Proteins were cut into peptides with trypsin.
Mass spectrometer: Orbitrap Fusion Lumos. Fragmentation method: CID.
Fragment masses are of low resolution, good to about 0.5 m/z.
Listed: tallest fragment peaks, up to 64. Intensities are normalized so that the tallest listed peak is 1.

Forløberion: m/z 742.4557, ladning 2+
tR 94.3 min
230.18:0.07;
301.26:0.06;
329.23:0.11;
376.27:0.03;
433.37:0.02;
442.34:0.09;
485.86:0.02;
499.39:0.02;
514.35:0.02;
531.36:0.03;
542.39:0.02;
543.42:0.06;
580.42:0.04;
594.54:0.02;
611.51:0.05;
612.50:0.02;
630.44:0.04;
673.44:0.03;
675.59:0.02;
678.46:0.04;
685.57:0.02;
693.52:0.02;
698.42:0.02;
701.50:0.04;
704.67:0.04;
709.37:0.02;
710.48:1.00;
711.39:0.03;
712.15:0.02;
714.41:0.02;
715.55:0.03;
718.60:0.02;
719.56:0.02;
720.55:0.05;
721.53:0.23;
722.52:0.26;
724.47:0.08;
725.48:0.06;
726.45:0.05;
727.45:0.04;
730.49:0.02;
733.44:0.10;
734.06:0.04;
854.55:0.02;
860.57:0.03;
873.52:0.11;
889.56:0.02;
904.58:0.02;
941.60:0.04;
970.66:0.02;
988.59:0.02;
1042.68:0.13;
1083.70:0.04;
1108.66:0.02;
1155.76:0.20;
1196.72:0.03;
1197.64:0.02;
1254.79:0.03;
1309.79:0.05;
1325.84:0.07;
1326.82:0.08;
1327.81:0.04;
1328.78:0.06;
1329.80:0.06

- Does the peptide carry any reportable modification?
  Yes, it carries a TMT 6/10/11-plex tag on the N-terminus.

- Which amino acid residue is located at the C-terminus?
  Arginine, i.e. R.

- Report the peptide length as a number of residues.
  Its length is 11 residues.

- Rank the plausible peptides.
  [TMT6plex]-VITSDQPILLR
Confidence: 99%

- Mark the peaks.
    301.26 a1
  329.23 b1
  442.34 b2
  514.35 y4
  543.42 b3
  611.51 y5
  630.44 b4
  721.53 y6-H2O
  722.52 y6-NH3
  733.44 prec-H2O 2+
  854.55 y7
  873.52 b6
  941.60 y8
  970.66 b7
  1042.68 y9
  1083.70 b8
  1155.76 y10
  1196.72 b9
  1197.64 b9 M+1
  1309.79 b10

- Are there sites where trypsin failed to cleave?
  No.

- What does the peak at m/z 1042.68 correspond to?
  That's y9 at m/z 1042.68, in other words the last 9 residues (TSDQPILLR), charge 1+.

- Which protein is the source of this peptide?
  Polymerase delta-interacting protein 3 (POLDIP3, Q9BY77), residues 354 to 364.